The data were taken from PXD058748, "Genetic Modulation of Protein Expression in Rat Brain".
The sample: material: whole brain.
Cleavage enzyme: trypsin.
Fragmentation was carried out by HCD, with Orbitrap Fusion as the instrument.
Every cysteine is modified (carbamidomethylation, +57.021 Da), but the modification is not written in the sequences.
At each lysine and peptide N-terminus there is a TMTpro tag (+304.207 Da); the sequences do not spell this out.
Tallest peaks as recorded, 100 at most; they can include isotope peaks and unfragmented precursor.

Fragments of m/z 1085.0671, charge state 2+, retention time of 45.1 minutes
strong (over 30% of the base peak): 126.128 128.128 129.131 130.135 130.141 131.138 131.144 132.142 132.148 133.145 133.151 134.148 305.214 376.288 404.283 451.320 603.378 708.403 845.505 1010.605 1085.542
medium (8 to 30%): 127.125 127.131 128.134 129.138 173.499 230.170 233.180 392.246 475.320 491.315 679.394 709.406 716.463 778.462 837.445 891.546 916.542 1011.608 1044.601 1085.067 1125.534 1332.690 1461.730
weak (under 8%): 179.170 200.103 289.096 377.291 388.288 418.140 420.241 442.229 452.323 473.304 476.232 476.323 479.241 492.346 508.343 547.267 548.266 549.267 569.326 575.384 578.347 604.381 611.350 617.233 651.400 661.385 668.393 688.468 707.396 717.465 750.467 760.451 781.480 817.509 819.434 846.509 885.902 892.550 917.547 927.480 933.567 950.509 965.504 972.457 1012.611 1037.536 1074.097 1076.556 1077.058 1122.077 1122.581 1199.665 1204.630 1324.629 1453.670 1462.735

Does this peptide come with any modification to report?
No, there is none to report.

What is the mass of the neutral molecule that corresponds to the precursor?
2168.120 Da; that is (m/z − 1.00728) times 2.

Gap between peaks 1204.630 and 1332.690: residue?
The residue mass of glutamine (Q) is 128.059, which matches the gap of 128.060.

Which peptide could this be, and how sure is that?
VAQLEAQCQEPCK 99%

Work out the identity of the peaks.
y1 at 451.32; y2 at 611.35; y3 at 708.40; y4 at 837.45; y5 at 965.50; y6 at 1125.53; y8 at 1324.63; y9 at 1453.67; b1 at 404.28; b2 at 475.32; b3 at 603.38; b4 at 716.46; b5 at 845.51; b6 at 916.54; b7 at 1044.60; b8 at 1204.63; b9 at 1332.69; b10 at 1461.73; y4-H2O at 819.43; a1 at 376.29; a3 at 575.38; a4 at 688.47; a5 at 817.51; precursor-NH3++ at 1076.56; precursor++ at 1085.07; internal AQ at 200.10; internal QC at 289.10; internal CQE at 418.14; internal AQLE at 442.23; cleaved tag at 305.21; reporter at 126.13; reporter at 127.13; reporter at 127.13; reporter at 128.13; reporter at 128.13; reporter at 129.13; reporter at 129.14; reporter at 130.14; reporter at 130.14; reporter at 131.14; reporter at 131.14; reporter at 132.14; reporter at 132.15; reporter at 133.15; reporter at 133.15; reporter at 134.15; a1 isotope at 377.29; y1 isotope at 452.32; b2 isotope at 476.32; b3 isotope at 604.38; y3 isotope at 709.41; b4 isotope at 717.47; b5 isotope at 846.51; b6 isotope at 917.55; precursor-NH3++ isotope at 1077.06; b10 isotope at 1462.74

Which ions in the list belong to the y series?
y1, y2, y3, y4, y5, y6, y8 and y9.